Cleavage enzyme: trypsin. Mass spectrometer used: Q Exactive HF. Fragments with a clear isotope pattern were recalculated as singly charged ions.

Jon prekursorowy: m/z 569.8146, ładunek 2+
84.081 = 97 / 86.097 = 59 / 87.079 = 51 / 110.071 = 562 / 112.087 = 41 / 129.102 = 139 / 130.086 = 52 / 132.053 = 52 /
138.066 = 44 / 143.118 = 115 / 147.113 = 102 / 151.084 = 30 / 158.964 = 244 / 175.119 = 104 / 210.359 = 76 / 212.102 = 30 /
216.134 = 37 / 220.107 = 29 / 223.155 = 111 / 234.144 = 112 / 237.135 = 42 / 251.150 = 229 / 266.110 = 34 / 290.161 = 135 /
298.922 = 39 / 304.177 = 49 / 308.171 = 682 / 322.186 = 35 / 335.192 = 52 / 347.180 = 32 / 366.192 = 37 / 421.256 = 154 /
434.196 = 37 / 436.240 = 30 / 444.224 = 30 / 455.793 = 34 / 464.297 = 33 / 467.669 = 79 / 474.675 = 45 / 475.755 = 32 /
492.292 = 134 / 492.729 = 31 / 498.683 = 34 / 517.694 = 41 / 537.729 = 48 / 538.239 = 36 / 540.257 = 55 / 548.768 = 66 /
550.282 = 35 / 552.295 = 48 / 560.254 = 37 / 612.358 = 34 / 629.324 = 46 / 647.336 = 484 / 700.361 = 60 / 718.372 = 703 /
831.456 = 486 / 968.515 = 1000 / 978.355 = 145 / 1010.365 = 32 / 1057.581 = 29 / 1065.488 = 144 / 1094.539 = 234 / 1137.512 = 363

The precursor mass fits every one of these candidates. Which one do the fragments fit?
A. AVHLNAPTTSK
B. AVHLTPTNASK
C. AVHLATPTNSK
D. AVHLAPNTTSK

D; AVHLAPNTTSK. For the b and y ions, the match counts are 9 for A, 7 for B, 9 for C and 12 for D.

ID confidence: 99%
What each peak is:
84.08	K-NH3 immonium
86.10	L/I immonium
110.07	H immonium
129.10	y1-H2O
130.09	y1-NH3
143.12	a2
147.11	y1
212.10	internal PN
216.13	y2-H2O
223.16	internal HL-CO
234.14	y2
237.14	internal VH
251.15	internal HL
290.16	b3-H2O
308.17	b3
322.19	internal HLA
335.19	y3
421.26	b4
436.24	y4
464.30	a5
475.76	y9-H2O++
492.29	b5
550.28	y5
629.32	y6-H2O
647.34	y6
700.36	y7-H2O
718.37	y7
831.46	y8
968.52	y9